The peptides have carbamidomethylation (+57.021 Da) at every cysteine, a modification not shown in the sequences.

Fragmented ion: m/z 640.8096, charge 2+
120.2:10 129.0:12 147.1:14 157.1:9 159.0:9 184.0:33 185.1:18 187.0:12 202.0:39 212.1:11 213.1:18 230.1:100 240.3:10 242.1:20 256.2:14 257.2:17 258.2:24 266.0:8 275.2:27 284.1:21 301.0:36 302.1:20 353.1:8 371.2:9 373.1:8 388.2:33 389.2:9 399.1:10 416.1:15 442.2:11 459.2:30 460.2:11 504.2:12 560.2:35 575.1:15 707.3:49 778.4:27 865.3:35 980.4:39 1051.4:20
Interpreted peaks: b_2 = 230.1; y_6 = 707.3; y_9 = 980.4; a_2 = 202.0; b_3 = 301.0; y_8 = 865.3; y_5 = 560.2; y_3 = 388.2; y_4 = 459.2; y_2 = 275.2; y_7 = 778.4; b_3-NH3 = 284.1; y_10 = 1051.4; y_2-H2O = 257.2; b_4 = 416.1; y_1 = 147.1; y_1-H2O = 129.0; y_4-NH3 = 442.2; y_4 M+1 = 460.2; b_2-H2O = 212.1; b_4-NH3 = 399.1; y_3-NH3 = 371.2; y_3 M+1 = 389.2
Peptide call: NDADSAFTALQK
Chance of being right: 0.99
Next best: none close
Modifications: none | Elemental formula: C54H85N15O21 | Protein: Uncharacterized protein (SPN3US_0174, G5DER7) | Residues: 14-25

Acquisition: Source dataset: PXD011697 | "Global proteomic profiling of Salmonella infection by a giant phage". The material is from Salmonella phage SPN3US. The sample: material: cells; medium: M9CA medium with glucose. Protease: trypsin. MS used: Orbitrap Fusion Lumos. Fragment masses are of low resolution, good to about 0.5 m/z.